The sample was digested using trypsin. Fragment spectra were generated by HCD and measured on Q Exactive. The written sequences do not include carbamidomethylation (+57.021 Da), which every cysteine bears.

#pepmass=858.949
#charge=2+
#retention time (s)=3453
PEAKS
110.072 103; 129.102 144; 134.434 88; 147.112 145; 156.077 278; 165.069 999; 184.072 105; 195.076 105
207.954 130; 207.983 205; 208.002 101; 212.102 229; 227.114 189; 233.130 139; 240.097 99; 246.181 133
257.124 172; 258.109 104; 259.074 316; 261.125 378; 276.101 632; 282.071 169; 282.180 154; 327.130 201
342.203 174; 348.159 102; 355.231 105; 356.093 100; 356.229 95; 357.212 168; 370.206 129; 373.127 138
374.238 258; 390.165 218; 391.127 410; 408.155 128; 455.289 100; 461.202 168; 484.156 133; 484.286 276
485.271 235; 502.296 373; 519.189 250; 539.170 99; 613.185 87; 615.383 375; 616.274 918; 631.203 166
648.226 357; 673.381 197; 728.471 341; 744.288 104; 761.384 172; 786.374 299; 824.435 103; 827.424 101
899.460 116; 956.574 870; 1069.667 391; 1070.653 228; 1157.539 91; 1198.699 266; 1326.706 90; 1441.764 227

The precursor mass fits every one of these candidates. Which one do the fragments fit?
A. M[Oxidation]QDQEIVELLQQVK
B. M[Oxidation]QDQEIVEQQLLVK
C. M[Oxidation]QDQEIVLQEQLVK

M[Oxidation]QDQEIVELLQQVK, labeled A. Matched b and y ions: 14 for A, 11 for B and 10 for C.

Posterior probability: 0.99
Assignments:
  147.112 y1
  246.181 y2
  374.238 y3
  502.296 y4
  615.383 y5
  728.471 y6
  956.574 y8
  1069.667 y9
  1198.699 y10
  1441.764 y12
  276.101 b2
  391.127 b3
  519.189 b4
  648.226 b5
  129.102 y1-H2O
  356.229 y3-H2O
  357.212 y3-NH3
  484.286 y4-H2O
  485.271 y4-NH3
  212.102 b2-CH4SO
  259.074 b2-NH3
  327.130 b3-CH4SO
  631.203 b5-NH3
  744.288 b6-NH3
  240.097 int(QE-H2O)
  257.124 int(QQ)
  258.109 int(QE)
  342.203 int(EIV)
  355.231 int(LLQ)
  370.206 int(LQQ)